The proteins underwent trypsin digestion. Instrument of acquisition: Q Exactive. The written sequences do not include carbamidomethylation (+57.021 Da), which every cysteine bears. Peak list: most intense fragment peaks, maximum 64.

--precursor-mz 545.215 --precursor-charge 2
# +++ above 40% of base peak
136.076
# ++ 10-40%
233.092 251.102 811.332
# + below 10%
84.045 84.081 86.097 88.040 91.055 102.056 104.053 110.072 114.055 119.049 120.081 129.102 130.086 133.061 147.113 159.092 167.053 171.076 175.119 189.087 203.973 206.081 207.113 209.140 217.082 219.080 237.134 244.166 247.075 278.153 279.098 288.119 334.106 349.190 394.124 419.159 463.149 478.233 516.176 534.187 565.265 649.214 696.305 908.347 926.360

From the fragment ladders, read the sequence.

The precursor ion at m/z 545.215 carries charge 2+, so its neutral mass is 1088.415 Da.

y series from the C-terminal end, starting value H2O + H+ (19.018):
y1 147.113: +128.095 = K
y2 278.153: +131.040 = M
y3 349.190: +71.037 = A
y4 478.233: +129.043 = E
y5 565.265: +87.032 = S
y6 696.305: +131.040 = M
y7 811.332: +115.027 = D
y8 926.360: +115.028 = D
Remainder from the last y ion to MH+: 163.06 = Y

Start at 1.007 (a proton) and follow the b series from the N-terminus:
b2 279.098: +278.091 = a gap, perhaps D + Y, or F + M, or M + M(+15.99)
b3 394.124: +115.026 = D

The peptide in the match is YDDMSEAMK, at 1088.415 Da by calculation.

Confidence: 0.99
Ion assignments: 84.045: E-H2O immonium, 84.081: K-NH3 immonium, 88.040: D immonium, 102.056: E immonium, 104.053: M immonium, 129.102: y1-H2O, 130.086: y1-NH3, 136.076: Y immonium, 147.113: y1, 189.087: internal SE-CO, 217.082: internal SE, 219.080: internal MS, 247.075: internal DM, 251.102: a2, 278.153: y2, 279.098: b2, 288.119: internal SEA, 334.106: internal DMS, 349.190: y3, 394.124: b3, 419.159: internal MSEA, 463.149: internal DMSE, 478.233: y4, 565.265: y5, 696.305: y6, 811.332: y7, 908.347: y8-H2O, 926.360: y8